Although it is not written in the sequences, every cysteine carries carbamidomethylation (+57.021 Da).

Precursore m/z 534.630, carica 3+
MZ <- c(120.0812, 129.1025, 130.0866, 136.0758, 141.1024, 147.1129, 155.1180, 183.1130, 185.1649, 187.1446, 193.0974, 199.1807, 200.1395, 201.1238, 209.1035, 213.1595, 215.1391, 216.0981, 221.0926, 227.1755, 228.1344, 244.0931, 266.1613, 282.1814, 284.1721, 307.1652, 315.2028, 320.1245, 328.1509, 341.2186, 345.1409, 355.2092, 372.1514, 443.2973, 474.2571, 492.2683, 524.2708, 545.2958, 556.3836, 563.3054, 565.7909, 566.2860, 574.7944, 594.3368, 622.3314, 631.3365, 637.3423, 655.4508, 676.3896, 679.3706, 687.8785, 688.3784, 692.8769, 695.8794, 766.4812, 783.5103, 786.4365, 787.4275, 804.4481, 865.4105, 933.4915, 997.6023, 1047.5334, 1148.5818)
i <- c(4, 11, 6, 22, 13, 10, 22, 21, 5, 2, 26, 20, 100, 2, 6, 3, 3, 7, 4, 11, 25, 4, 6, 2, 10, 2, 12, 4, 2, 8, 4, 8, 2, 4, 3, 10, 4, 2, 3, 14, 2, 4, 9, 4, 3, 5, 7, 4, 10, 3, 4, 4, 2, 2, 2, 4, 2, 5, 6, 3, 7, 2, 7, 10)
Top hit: NILLTNEQLAHAHK 0.99
Elemental formula: C70H116N22O21
Explained intensity: 66%
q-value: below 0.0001
Species: Dicentrarchus labrax
Peaks accounted for:
147.11 y1+
284.17 y2+
355.21 y3+
492.27 y4+
563.31 y5+
676.39 y6+
804.45 y7+
933.49 y8+
1047.53 y9+
524.27 y9++
1148.58 y10+
574.79 y10++
631.34 y11++
687.88 y12++
228.13 b2+
341.22 b3+
129.10 y1-H2O+
130.09 y1-NH3+
266.16 y2-H2O+
474.26 y4-H2O+
787.43 y7-NH3+
565.79 y10-H2O++
566.29 y10-NH3++
622.33 y11-H2O++
679.37 y12-NH3++
200.14 a2+
187.14 LT-CO internal
199.18 IL-CO internal
209.10 AH internal
215.14 LT internal
216.10 TN internal
227.18 IL internal
244.09 NE internal
345.14 TNE internal
372.15 NEQ internal
688.38 y12++ isotope

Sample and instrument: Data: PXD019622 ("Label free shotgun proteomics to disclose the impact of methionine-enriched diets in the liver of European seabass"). The sample analysed here came from Dicentrarchus labrax. Experimental condition: material: liver; time: 85 days of feeding. Digestion of the proteins employed trypsin. For these measurements the instrument was Q Exactive.